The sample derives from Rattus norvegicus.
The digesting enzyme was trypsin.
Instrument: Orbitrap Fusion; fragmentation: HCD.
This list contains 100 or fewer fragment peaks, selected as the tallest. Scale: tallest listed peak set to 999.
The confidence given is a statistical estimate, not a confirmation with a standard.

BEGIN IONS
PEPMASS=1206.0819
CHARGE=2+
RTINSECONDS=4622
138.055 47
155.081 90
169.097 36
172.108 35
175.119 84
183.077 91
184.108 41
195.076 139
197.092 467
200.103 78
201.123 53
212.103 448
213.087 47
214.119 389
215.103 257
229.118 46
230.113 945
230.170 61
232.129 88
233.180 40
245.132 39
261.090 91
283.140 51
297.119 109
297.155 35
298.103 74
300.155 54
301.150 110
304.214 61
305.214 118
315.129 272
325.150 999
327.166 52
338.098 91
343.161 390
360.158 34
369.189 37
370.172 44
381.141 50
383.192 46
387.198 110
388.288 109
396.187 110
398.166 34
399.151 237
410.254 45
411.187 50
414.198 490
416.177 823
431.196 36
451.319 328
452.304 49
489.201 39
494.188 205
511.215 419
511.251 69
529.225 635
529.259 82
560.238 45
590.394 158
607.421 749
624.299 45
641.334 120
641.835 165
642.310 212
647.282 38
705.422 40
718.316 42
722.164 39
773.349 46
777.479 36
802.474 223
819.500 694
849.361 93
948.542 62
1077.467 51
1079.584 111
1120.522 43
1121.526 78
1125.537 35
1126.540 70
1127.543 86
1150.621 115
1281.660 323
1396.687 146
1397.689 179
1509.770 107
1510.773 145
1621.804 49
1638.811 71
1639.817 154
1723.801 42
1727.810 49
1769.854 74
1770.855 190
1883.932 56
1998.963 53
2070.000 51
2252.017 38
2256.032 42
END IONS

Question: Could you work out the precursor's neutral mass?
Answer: That works out to 2410.149 Da: (m/z − 1.00728) × 2.

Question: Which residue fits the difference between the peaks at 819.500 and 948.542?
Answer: With a residue mass of 129.043, glutamate (E) matches the gap of 129.042.

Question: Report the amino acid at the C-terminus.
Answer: K, lysine.

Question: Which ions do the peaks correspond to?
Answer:
* 172.108 = int(QA-CO)
* 197.092 = b2-H2O
* 200.103 = int(QA)
* 201.123 = int(DL-CO)
* 212.103 = int(TQ-H2O)
* 213.087 = int(PD)
* 215.103 = b2
* 229.118 = int(DL)
* 230.113 = int(TQ)
* 245.132 = int(LM)
* 261.090 = int(ME)
* 283.140 = int(TQA-H2O)
* 300.155 = int(ADL)
* 301.150 = int(TQA)
* 305.214 = cleaved tag
* 315.129 = int(QAD)
* 325.150 = b3-H2O
* 343.161 = b3
* 360.158 = int(DLM)
* 369.189 = int(PDR)
* 396.187 = b4-H2O
* 414.198 = b4
* 416.177 = int(TQAD)
* 431.196 = int(ADLM)
* 451.319 = y1
* 489.201 = int(DLME)
* 511.215 = b5-H2O
* 529.225 = b5
* 590.394 = y2-NH3
* 607.421 = y2
* 624.299 = b6-H2O
* 642.310 = b6
* 705.422 = y3-NH3
* 773.349 = b7
* 802.474 = y4-NH3
* 819.500 = y4
* 948.542 = y5
* 1079.584 = y6
* 1150.621 = y7
* 1281.660 = y8
* 1396.687 = y9
* 1397.689 = y9 isotope
* 1509.770 = y10
* 1510.773 = y10 isotope
* 1638.811 = y11
* 1769.854 = y12

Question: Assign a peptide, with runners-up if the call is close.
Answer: [Acetyl]-ATQADLMELDMAMEPDRK[TMTpro]
Probability: 99%